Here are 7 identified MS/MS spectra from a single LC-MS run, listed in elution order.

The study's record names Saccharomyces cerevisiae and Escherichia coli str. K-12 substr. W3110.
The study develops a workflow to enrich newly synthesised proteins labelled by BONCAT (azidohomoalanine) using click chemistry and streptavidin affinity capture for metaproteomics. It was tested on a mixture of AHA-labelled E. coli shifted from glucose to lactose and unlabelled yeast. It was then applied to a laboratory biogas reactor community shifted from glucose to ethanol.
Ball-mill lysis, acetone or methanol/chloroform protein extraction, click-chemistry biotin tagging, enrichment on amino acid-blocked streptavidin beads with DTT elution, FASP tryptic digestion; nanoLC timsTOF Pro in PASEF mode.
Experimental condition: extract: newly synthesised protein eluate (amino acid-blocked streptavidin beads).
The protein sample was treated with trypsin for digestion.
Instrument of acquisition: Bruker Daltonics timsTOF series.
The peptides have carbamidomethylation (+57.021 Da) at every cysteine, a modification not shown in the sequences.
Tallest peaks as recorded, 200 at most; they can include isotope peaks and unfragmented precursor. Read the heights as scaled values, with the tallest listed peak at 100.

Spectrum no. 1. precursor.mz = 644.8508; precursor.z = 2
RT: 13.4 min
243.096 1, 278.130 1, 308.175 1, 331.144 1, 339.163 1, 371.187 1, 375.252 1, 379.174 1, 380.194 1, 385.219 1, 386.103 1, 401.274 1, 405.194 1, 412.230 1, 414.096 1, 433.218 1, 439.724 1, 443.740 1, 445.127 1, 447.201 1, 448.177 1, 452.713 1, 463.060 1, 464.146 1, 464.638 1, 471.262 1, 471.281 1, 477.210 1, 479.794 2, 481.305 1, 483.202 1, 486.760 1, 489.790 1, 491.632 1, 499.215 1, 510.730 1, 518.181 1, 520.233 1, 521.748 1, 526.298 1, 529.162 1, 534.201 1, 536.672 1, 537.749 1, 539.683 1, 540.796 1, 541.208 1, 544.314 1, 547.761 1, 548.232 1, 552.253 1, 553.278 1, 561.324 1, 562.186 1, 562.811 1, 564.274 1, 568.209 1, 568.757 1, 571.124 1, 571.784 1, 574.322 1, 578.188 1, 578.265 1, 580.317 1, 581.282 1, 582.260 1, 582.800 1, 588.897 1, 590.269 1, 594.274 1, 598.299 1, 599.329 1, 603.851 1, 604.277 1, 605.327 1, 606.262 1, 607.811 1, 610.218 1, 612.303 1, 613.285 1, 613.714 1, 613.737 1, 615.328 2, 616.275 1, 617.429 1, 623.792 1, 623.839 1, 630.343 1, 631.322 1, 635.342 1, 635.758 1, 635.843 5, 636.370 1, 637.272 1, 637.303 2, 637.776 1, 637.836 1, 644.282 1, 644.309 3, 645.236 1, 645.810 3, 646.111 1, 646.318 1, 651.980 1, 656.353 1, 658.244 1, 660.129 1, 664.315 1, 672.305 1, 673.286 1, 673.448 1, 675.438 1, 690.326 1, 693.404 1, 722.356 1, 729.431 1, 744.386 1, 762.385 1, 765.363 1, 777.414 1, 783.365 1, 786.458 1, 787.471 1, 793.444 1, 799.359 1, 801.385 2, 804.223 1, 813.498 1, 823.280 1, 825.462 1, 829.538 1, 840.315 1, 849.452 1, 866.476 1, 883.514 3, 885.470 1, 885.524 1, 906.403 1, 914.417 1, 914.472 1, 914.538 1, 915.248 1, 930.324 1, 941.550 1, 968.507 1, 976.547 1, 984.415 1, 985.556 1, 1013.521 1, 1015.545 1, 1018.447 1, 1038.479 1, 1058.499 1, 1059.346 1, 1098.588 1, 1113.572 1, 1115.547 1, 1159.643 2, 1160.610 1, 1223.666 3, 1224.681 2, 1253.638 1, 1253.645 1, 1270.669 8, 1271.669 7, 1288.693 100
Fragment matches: 673.45: y6, 829.54: y7 +R, 479.79: y8^2 +E, 544.31: y9^2 +E, 616.28: b5, 673.29: b6 +G, 801.39: b7 +K, 914.47: b8 +L, 1013.52: b9 +V, 941.55: y8-NH3, 471.28: y8-NH3^2, 783.37: b7-H2O, 635.84: precursor-H2O^2, 1288.69: precursor
Interpretation: SNEERGKLVTR
Probability: 0.90
Order taken from the database: S1-N2, T10-R11

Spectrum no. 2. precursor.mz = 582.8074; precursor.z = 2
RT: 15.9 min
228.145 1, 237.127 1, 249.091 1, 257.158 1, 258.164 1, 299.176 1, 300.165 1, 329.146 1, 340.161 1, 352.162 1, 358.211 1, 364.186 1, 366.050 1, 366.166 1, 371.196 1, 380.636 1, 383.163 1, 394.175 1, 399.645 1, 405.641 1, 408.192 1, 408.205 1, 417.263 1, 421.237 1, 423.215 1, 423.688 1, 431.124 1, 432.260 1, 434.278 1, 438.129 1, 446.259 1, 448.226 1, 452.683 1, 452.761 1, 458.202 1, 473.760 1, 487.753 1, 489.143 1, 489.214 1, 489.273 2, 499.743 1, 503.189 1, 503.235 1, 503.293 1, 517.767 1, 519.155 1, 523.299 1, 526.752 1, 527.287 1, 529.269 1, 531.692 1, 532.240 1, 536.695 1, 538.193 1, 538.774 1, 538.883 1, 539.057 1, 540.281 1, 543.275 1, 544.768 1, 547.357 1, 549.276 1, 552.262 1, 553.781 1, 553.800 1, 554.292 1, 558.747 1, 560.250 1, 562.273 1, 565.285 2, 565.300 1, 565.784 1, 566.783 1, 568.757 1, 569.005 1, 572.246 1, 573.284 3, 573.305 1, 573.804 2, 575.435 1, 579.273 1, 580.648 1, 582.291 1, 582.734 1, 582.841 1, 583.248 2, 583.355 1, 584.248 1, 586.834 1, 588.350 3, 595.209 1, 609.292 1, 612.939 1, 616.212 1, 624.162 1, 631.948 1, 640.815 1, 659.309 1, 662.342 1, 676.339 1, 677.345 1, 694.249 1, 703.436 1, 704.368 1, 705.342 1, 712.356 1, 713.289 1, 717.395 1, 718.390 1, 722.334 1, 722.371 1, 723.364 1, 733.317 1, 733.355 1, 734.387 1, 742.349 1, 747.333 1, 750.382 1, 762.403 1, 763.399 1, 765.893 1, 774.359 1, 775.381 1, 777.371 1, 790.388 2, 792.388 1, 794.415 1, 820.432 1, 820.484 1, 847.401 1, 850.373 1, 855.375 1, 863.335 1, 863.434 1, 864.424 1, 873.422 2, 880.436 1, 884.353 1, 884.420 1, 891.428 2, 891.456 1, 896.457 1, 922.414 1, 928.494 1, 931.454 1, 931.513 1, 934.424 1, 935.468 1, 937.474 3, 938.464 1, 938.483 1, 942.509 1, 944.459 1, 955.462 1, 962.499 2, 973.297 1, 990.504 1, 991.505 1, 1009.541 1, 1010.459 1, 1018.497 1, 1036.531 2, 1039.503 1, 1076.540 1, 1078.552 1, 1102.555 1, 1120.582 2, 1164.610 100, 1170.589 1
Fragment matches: 432.26: y4, 489.27: y5 +G, 588.35: y6 +V, 717.40: y7 +E, 937.47: y9 +GY, 228.15: b2 +AR, 448.23: b4 +GY, 676.34: b6 +EV, 733.36: b7 +G, 790.39: b8 +G, 891.43: b9 +T, 990.50: b10 +V, 257.16: y2-NH3, 358.21: y3-NH3, 863.43: y8-NH3, 1076.54: y10-NH3, 538.77: y10-NH3^2, 560.25: b5-NH3, 659.31: b6-NH3, 873.42: b9-H2O, 573.80: precursor-H2O^2, 1164.61: precursor, 938.48: y9 iso1, 991.51: b10 iso1
Interpretation: ARGYEVGGTVR
Probability: 0.90
Order taken from the database: A1-R2, G3-Y4

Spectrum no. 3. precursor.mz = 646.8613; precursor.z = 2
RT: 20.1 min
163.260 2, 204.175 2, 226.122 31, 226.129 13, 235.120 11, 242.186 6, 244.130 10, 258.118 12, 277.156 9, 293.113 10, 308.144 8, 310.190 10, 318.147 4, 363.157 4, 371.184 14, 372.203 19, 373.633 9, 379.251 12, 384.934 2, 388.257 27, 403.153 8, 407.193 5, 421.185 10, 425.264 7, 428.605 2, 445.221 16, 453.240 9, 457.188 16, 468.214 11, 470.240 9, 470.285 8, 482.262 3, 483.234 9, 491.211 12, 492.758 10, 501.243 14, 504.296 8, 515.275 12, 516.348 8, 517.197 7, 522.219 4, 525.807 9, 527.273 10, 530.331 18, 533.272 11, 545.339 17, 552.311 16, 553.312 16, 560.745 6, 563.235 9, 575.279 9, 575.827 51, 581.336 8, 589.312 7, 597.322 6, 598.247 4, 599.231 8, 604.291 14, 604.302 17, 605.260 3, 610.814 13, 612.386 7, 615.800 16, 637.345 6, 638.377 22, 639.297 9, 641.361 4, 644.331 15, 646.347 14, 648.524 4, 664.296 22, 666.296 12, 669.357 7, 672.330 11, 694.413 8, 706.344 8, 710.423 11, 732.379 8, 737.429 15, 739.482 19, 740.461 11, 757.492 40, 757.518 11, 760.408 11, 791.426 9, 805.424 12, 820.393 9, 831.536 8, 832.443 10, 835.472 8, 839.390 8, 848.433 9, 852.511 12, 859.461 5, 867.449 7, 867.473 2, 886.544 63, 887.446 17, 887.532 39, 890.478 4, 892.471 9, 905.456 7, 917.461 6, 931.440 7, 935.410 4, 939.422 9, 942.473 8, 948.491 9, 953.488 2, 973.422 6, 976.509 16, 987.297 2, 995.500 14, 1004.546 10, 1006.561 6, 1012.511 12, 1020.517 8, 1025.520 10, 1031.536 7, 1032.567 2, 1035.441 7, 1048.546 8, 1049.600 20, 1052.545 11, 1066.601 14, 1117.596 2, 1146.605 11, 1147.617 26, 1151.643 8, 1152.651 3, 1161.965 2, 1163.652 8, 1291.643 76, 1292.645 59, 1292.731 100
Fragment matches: 388.26: y4, 516.35: y5 +K, 757.49: y7 +QI, 379.25: y7^2, 886.54: y8 +E, 1049.60: y9 +Y, 575.83: y10^2 +T, 244.13: b3 +AAT, 407.19: b4 +Y, 664.30: b6 +EQ, 453.24: b8^2 +IK, 976.51: b9 +A, 1146.61: b11 +AV, 740.46: y7-NH3, 1032.57: y9-NH3, 226.12: b3-H2O, 887.45: b8-H2O, 515.28: b10-H2O^2, 522.22: int. TYEQ
Interpretation: AATYEQIKAAVK
Probability: 0.99
Order taken from the database: A10-V11

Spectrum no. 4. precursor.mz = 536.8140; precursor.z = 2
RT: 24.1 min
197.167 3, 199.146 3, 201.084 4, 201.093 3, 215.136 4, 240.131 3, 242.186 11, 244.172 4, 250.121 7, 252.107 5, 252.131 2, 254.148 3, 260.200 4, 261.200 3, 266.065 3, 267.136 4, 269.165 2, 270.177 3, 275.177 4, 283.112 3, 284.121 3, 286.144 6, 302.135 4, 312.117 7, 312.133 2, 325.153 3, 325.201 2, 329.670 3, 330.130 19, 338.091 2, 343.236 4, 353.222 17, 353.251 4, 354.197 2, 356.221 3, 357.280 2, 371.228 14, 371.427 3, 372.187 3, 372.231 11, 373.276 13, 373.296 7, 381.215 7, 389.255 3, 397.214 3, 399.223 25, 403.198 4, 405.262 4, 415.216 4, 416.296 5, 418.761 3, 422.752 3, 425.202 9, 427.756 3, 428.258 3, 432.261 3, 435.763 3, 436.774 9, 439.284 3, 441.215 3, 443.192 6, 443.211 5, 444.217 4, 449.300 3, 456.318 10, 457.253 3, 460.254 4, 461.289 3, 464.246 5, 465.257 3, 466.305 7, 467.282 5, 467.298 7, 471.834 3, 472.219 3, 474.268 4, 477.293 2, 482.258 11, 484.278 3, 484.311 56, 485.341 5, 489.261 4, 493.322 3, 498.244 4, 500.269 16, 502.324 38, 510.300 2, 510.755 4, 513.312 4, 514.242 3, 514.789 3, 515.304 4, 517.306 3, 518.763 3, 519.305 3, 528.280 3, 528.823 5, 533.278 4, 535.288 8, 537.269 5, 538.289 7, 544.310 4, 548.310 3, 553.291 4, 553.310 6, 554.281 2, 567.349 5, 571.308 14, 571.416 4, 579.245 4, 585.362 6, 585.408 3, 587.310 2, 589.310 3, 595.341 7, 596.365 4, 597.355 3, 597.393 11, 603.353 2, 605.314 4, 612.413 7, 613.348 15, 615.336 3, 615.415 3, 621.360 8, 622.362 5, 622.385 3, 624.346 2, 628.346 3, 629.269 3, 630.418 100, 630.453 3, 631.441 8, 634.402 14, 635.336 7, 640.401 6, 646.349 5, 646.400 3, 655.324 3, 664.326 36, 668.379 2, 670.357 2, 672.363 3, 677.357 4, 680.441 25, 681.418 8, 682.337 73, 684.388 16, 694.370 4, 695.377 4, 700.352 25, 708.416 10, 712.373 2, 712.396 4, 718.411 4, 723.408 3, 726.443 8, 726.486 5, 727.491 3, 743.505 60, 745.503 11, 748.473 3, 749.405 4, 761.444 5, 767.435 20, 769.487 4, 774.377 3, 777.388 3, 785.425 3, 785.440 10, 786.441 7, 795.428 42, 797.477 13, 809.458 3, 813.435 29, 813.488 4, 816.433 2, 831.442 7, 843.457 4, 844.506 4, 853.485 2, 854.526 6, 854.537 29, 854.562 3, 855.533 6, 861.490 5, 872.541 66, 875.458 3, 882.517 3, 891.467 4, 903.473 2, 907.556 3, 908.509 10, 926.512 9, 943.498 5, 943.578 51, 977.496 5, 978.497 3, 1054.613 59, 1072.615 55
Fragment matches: 260.20: y2 +LK, 373.28: y3 +L, 502.32: y4 +E, 630.42: y5 +K, 743.51: y6 +I, 872.54: y7 +E, 436.77: y7^2, 943.58: y8 +A, 201.08: b2 +EA, 330.13: b3 +E, 443.21: b4 +I, 571.31: b5 +K, 700.35: b6 +E, 813.44: b7 +L, 926.51: b8 +L, 242.19: y2-H2O, 484.31: y4-H2O, 612.41: y5-H2O, 726.49: y6-NH3, 854.54: y7-H2O, 428.26: y7-NH3^2, 312.12: b3-H2O, 425.20: b4-H2O, 553.29: b5-H2O, 554.28: b5-NH3, 682.34: b6-H2O, 795.43: b7-H2O, 908.51: b8-H2O, 302.14: a3, 415.22: a4, 785.44: a7, 371.23: int. EIK, 500.27: int. EIKE, 727.49: y6-NH3 iso1, 786.44: a7 iso1, 855.53: y7-H2O iso1
Interpretation: EAEIKELLK
Probability: 0.99
Order taken from the database: none

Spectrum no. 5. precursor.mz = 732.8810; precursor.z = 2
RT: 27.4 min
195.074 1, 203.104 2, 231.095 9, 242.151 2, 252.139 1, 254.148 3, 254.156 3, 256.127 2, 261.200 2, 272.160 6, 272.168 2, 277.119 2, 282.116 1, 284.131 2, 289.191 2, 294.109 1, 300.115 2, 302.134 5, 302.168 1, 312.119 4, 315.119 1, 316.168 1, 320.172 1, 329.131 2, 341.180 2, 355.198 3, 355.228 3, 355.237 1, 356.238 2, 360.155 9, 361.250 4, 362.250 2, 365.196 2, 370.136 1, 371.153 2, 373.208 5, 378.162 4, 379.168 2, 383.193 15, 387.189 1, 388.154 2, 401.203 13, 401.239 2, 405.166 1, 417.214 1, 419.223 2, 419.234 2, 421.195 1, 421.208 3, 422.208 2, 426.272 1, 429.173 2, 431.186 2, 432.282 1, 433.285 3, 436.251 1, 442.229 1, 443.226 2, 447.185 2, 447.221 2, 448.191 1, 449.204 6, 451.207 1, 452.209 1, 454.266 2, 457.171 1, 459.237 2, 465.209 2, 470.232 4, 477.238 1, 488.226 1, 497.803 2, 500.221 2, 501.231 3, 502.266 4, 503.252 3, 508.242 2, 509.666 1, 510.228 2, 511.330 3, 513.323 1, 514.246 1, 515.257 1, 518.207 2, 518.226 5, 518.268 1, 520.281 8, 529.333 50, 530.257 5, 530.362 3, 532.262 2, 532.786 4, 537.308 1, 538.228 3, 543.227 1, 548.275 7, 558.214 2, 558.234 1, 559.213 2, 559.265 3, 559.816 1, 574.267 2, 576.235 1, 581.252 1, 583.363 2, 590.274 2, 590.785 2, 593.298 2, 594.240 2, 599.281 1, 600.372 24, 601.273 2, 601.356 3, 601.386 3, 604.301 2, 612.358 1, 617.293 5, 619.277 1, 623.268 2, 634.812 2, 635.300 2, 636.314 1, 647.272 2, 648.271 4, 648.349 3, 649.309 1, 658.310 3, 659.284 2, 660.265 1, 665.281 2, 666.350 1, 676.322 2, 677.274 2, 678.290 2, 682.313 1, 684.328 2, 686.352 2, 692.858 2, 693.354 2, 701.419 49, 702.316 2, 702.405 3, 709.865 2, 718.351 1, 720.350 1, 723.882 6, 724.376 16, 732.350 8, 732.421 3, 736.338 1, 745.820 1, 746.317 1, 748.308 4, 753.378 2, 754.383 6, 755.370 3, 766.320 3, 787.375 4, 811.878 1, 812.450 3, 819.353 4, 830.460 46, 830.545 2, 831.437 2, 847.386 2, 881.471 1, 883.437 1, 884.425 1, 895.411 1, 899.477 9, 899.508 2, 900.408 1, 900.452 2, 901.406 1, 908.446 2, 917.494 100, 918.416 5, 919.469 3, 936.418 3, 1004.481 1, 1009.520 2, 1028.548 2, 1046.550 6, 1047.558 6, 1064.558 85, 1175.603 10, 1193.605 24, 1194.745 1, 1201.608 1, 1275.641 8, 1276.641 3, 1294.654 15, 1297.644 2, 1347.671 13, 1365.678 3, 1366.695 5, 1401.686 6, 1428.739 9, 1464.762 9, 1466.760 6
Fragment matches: 432.28: y4, 529.33: y5 +P, 600.37: y6 +A, 701.42: y7 +T, 830.46: y8 +E, 917.49: y9 +S, 1064.56: y10 +F, 532.79: y10^2, 1193.61: y11 +E, 1294.65: y12 +T, 1365.68: y13 +A, 272.16: b3 +VAT, 401.20: b4 +E, 548.28: b5 +F, 635.30: b6 +S, 812.45: y8-H2O, 899.48: y9-H2O, 1046.55: y10-H2O, 1175.60: y11-H2O, 1347.67: y13-H2O, 254.15: b3-H2O, 383.19: b4-H2O, 530.26: b5-H2O, 617.29: b6-H2O, 847.39: b8-H2O, 918.42: b9-H2O, 373.21: a4, 723.88: precursor-H2O^2, 724.38: precursor-NH3^2, 1464.76: precursor, 277.12: int. EF, 302.13: int. ATE, 341.18: int. TAPA, 449.20: int. ATEF, 1047.56: y10-H2O iso1
Interpretation: VATEFSETAPATLK
Probability: 0.99
Order taken from the database: A11-K14

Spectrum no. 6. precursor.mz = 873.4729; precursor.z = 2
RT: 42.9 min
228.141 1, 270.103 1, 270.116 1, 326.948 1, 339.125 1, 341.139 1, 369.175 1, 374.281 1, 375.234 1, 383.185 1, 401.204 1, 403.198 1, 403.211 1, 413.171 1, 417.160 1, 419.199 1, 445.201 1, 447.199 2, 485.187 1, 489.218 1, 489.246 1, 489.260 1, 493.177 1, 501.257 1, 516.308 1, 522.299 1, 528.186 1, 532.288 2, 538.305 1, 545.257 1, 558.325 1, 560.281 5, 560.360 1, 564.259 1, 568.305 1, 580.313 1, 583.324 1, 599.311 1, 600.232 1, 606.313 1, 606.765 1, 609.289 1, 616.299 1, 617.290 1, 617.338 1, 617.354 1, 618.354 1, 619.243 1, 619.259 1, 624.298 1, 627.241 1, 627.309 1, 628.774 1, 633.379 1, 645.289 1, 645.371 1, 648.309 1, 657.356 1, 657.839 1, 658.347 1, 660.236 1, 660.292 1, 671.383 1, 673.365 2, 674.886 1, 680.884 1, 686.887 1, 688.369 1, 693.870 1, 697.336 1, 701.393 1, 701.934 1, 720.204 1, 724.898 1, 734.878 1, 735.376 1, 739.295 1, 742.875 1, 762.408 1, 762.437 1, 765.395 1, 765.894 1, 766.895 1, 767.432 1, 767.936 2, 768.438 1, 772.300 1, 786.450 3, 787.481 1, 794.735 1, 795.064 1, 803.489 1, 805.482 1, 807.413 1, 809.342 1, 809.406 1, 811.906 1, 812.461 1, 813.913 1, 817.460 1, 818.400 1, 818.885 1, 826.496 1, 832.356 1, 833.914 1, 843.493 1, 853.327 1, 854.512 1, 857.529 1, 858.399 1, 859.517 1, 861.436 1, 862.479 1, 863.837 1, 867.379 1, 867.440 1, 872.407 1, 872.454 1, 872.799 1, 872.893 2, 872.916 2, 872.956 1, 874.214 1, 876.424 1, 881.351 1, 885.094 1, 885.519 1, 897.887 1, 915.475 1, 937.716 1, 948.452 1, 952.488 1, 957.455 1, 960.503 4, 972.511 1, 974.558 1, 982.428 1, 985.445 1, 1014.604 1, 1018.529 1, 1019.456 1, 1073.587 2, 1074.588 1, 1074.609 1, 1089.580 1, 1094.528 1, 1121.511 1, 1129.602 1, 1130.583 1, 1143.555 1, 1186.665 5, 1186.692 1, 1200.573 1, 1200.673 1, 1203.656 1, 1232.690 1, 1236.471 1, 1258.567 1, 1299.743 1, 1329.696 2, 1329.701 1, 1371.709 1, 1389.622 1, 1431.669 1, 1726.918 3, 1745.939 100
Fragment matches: 375.23: y3 +VTR, 617.35: y5 +EL, 861.44: y7 +ED, 960.50: y8 +V, 1073.59: y9 +I, 1186.67: y10 +L, 1299.74: y11 +I, 767.43: y13^2 +PH, 447.20: b4, 560.28: b5 +I, 673.37: b6 +L, 786.45: b7 +I, 885.52: b8 +V, 1129.60: b10 +ED, 1371.71: b12 +EL, 532.29: a5, 645.37: a6, 857.53: a8, 1745.94: precursor, 1074.59: y9 iso1
Interpretation: (-17.03)-QTPHILIVEDELVTR
Probability: 0.90
Order taken from the database: Q1-T2, P3-H4, E9-D10, E11-L12, V13-R15

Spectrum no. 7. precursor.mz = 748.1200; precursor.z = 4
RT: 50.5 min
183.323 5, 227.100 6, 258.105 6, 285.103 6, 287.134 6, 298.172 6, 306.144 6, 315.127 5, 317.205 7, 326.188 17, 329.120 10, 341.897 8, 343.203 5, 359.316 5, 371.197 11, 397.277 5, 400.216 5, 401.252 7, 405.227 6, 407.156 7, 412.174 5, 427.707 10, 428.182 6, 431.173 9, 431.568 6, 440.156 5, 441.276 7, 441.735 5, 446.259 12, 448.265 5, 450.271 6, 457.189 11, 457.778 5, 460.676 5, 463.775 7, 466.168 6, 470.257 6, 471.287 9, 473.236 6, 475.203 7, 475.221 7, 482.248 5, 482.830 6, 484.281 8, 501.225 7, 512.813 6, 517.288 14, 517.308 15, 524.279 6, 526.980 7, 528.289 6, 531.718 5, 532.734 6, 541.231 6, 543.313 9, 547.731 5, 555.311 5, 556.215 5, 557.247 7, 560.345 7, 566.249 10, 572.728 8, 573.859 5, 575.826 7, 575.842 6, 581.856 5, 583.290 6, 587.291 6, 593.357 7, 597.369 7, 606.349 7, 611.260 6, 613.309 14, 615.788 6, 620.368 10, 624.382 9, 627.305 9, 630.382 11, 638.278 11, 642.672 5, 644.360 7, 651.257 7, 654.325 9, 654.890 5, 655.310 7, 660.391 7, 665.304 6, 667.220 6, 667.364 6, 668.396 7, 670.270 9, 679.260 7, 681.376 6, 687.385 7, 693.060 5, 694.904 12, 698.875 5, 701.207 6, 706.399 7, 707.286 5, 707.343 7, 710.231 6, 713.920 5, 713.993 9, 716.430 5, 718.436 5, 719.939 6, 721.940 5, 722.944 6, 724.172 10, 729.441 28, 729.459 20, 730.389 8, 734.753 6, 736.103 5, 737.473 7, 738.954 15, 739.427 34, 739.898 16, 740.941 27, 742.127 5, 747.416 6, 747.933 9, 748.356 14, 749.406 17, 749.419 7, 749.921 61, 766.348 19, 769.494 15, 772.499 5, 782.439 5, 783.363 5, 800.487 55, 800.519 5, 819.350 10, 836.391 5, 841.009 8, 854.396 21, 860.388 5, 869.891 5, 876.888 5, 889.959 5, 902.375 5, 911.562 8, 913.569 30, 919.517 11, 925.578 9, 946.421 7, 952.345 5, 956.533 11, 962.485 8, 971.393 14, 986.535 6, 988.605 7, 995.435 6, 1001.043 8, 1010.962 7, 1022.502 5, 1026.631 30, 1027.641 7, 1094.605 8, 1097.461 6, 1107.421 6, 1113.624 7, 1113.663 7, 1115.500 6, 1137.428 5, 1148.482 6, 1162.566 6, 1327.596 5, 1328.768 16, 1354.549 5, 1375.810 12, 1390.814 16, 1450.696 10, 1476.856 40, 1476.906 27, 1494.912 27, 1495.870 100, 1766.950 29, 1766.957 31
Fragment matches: 446.26: y4, 517.29: y5 +A, 630.38: y6 +I, 729.46: y7 +V, 800.49: y8 +A, 913.57: y9 +L, 1113.66: y11 +EA, 1766.96: y18, 919.52: y19^2 +A, 1001.04: y20^2 +Y, 475.20: b5, 285.10: b3-H2O, 457.19: b5-H2O, 557.25: b6-NH3, 971.39: b11-H2O
Interpretation: GMNTAVGDEGGYAPNLGSNAEALAVIAEAVK
Probability: 0.90
Order taken from the database: G1-A5, V6-G11, P14-A20, E21-A22, E28-K31